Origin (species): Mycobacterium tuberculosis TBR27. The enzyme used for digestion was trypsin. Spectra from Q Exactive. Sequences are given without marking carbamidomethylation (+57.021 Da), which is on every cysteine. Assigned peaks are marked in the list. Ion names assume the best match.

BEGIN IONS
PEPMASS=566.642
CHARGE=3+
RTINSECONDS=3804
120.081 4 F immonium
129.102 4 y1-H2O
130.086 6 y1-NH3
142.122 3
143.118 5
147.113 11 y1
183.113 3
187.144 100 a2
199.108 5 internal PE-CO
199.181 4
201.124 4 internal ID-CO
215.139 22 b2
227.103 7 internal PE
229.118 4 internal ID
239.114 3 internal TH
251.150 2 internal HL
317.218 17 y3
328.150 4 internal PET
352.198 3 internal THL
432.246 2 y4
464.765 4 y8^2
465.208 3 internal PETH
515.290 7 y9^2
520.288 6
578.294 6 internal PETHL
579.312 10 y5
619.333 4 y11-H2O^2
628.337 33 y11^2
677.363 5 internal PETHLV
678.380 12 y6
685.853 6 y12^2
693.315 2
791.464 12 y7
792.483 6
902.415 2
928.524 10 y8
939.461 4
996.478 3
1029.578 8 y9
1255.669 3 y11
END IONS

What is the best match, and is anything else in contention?
1. TLIDPETHLVFDGIK: confident, 99%

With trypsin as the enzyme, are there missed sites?
No missed cleavages.

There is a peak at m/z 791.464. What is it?
The signal at m/z 791.464 corresponds to y7, namely the last 7 residues (LVFDGIK), charge 1+.